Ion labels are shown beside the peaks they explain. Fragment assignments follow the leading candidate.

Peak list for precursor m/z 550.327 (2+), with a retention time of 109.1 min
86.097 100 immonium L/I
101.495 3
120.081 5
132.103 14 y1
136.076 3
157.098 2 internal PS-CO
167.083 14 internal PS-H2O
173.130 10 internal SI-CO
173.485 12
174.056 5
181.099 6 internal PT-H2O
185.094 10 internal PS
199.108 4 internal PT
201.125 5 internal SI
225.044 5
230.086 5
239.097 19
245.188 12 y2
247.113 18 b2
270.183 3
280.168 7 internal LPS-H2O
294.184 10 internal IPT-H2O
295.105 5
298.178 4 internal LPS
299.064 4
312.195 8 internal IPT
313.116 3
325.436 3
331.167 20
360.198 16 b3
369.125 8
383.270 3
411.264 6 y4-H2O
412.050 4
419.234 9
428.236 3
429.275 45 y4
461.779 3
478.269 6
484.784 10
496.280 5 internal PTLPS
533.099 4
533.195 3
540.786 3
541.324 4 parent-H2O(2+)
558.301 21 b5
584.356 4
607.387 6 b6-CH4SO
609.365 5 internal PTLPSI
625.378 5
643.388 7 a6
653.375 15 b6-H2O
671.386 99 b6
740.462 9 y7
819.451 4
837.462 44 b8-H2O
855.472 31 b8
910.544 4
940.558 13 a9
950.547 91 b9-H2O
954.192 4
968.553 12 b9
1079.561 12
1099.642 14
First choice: VM[+15.9949]IPTLPSIL [99%]
Modifications: oxidation on M2; Explained intensity: 77%; Cleavages seen: 6 of 9; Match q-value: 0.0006; Organism: Homo sapiens; Precursor neutral mass: 1098.639 Da

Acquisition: This one is from Homo sapiens. Recorded for this sample: run type: fraction series; strain: SK-N-MC expressing HLA-A*02:01; material: cells; health: Ewing sarcoma; treatment: untreated; extract: HLA class I peptides (bb7.2 immunoprecipitation); fraction: 6. Sample preparation did not include digestion with a protease. MS used: Orbitrap Fusion.